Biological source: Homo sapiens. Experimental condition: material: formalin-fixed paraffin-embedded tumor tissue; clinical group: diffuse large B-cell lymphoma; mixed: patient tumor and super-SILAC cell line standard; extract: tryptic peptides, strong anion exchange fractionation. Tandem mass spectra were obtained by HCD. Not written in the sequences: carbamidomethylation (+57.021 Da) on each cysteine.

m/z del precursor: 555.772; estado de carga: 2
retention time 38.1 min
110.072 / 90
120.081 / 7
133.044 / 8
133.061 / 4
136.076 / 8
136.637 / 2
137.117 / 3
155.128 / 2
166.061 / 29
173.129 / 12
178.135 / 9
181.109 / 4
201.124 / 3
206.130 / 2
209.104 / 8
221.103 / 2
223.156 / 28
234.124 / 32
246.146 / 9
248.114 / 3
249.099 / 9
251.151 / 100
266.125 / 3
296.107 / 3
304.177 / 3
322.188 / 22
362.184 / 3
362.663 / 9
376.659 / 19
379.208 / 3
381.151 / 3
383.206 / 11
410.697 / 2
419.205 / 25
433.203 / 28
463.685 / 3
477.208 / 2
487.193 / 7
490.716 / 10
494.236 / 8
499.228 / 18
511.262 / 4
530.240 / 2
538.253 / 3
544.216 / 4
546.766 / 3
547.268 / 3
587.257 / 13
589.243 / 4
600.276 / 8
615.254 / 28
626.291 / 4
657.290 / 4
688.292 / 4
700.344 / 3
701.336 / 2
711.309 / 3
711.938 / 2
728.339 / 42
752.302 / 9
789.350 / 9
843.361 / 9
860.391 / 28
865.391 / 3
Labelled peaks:
110.072,immonium H
133.061,y1
136.076,immonium Y
181.109,int. HA-CO
209.104,int. HA
223.156,a2
234.124,b4-H2O++
246.146,y2
251.151,b2
266.125,int. QH
304.177,b3-H2O
322.188,b3
379.208,int. QHL
381.151,int. DQH
383.206,y3
433.203,b7++
487.193,int. HAYD
490.716,y8-NH3++
494.236,y4-NH3
499.228,y8++
511.262,y4
544.216,int. YDQH
546.766,precursor-H2O++
547.268,precursor-H2O++ iso1
600.276,b5
626.291,y5
700.344,a6
711.309,b6-NH3
728.339,b6
789.350,y6
843.361,y7-NH3
860.391,y7
865.391,b7
Call: LHAYDQHLN - almost certain
Modified residues: none; Calculated monoisotopic mass: 1109.5254 Da; Protein match: U6 snRNA-associated Sm-like protein LSm3 (LSM3, P62310); Location: 43-51; Species: Homo sapiens; Measured neutral mass: 1109.529 Da